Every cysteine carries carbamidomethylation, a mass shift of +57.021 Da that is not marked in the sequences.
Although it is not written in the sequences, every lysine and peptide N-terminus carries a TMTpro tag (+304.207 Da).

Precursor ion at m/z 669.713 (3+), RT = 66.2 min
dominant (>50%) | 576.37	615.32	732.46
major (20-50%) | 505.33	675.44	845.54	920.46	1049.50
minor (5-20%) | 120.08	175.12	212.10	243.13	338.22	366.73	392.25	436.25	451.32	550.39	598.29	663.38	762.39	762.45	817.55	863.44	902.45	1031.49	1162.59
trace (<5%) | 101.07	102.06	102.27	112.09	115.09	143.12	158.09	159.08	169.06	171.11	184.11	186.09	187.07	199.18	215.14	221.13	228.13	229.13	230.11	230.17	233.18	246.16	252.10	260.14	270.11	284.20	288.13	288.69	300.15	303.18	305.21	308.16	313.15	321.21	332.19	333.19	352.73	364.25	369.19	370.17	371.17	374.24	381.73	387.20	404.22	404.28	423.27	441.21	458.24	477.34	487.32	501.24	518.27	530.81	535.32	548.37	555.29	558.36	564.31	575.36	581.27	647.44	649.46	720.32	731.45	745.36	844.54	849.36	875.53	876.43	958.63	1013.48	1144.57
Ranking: {"SIAVGLLEGTFPNTGAR": "99%"}
PTMs: only the fixed ones | Intensity explained: 80% | Bonds covered: 16 of 16 | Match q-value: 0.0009 | Residues whose order the peaks leave open: none
Annotated peaks: imm. E at 102.06, imm. R-NH3 at 112.09, imm. F at 120.08, int AV-CO at 143.12, y1-NH3 at 158.09, int GT at 159.08, int EG-H2O at 169.06, int AV at 171.11, y1 at 175.12, int PN-CO at 184.11, int EG at 187.07, int PN at 212.10, int LE-CO at 215.14, int AVG at 228.13, y2-NH3 at 229.13, int TGA at 230.11, int LE at 243.13, y2 at 246.16, int IAV at 284.20, int LEG at 300.15, y3 at 303.18, intact tag at 305.21, y6^2+ at 308.16, int PNT at 313.15, a1 at 364.25, int PNTG at 370.17, y4-NH3 at 387.20, b1 at 392.25, y4 at 404.22, int PNTGA at 441.21, a2 at 477.34, b2-H2O at 487.32, y5-NH3 at 501.24, b2 at 505.33, y5 at 518.27, a3 at 548.37, b3-H2O at 558.36, b3 at 576.37, y6-NH3 at 598.29, y6 at 615.32, a4 at 647.44, b4 at 675.44, b5 at 732.46, y7-NH3 at 745.36, y7 at 762.39, a6 at 817.55, b6 at 845.54, y8 at 863.44, y9-H2O at 902.45, y9 at 920.46, b7 at 958.63, y10-H2O at 1031.49, y10 at 1049.50, y11-H2O at 1144.57, y11 at 1162.59

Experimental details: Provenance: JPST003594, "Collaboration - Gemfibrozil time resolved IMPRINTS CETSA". The sample originates from Homo sapiens. Recorded for this sample: strain: PC3; fraction: 18. The digestion used trypsin. Instrument: Q Exactive, HCD.